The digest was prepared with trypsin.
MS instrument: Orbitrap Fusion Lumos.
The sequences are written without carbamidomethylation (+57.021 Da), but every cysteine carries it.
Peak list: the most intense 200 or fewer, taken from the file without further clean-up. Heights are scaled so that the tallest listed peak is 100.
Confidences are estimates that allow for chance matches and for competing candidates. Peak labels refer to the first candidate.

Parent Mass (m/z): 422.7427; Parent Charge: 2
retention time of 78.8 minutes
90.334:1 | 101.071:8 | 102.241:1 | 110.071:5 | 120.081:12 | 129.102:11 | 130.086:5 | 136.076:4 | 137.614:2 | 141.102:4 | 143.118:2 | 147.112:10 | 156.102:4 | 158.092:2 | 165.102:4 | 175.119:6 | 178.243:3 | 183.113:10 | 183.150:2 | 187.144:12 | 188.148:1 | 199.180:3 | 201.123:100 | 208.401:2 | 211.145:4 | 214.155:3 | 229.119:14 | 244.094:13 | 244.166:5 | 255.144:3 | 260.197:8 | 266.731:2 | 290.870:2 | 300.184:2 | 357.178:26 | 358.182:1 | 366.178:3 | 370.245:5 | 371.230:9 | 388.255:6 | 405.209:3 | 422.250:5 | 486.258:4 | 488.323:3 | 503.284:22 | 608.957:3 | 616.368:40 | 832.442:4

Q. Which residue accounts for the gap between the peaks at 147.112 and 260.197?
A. The difference is 113.085, which corresponds to leucine or isoleucine (L/I), residue mass 113.084.

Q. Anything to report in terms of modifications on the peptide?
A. Negative.

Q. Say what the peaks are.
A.
147.112 y1+
260.197 y2+
388.255 y3+
503.284 y4+
616.368 y5+
229.119 b2+
129.102 y1-H2O+
130.086 y1-NH3+
370.245 y3-H2O+
371.230 y3-NH3+
486.258 y4-NH3+
201.123 a2+
244.094 internal DQ
357.178 internal LDQ
101.071 Q immonium
358.182 internal LDQ isotope

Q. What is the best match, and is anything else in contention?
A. DLLDQLK (95%)

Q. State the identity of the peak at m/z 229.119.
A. At m/z 229.119 the ion is b2+, which denotes the first 2 residues (DL), charge 1+.

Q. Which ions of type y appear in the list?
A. y1, y2, y3, y4 and y5.

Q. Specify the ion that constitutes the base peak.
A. At m/z 201.123 the ion is a2+, which denotes the first 2 residues (DL), charge 1+, minus CO.